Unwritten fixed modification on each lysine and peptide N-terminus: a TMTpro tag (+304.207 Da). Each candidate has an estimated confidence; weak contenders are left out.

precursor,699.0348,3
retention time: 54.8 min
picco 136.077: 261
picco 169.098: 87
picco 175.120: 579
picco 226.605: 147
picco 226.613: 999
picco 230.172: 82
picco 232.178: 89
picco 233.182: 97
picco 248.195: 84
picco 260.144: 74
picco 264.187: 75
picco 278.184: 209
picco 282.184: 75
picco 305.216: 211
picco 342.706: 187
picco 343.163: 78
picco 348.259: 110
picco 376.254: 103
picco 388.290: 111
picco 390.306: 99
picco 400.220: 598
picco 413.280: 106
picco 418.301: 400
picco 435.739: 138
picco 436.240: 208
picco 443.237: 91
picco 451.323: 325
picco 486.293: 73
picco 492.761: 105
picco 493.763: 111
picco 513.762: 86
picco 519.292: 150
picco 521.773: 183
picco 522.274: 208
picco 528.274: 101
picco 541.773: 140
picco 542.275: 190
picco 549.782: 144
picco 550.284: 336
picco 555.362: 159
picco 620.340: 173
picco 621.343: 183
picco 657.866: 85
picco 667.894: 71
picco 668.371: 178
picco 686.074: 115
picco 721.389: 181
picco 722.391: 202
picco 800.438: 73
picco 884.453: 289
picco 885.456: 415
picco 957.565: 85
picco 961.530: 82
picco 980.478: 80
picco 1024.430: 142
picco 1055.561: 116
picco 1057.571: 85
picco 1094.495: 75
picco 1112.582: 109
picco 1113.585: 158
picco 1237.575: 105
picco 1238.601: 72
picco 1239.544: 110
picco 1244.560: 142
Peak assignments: {"136.08": "imm(Y)", "175.12": "y1", "278.18": "b2 2+", "305.22": "cleaved tag", "342.71": "b3 2+", "390.31": "a1", "400.22": "b4 2+", "418.30": "b1", "435.74": "b5 2+", "492.76": "b6 2+", "519.29": "y5", "549.78": "b8 2+", "555.36": "b2", "620.34": "y6", "721.39": "y7", "884.45": "y8"}
Possible identities:
- IHEDANGGIYTTGVTSR	0.99
Error: +7.6 ppm; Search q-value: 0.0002; Taxon: Mus musculus; Measured neutral mass: 2094.083 Da; Order taken from the database: G13-S16

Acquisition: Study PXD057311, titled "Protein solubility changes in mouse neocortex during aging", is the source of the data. Sample origin: Mus musculus. Neocortex tissue fractions run on short gels, in-gel trypsin digestion, TMT 18-plex labelling, pooling, basic pH reverse phase fractionation, nano C18 LC-MS/MS (90 min gradient) in data-dependent HCD mode on an Orbitrap. Experimental condition: run type: fraction series; material: neocortex; fraction: basic pH fraction 54. Protein digestion was performed with trypsin. MS/MS on Orbitrap Exploris 480, fragmentation by HCD.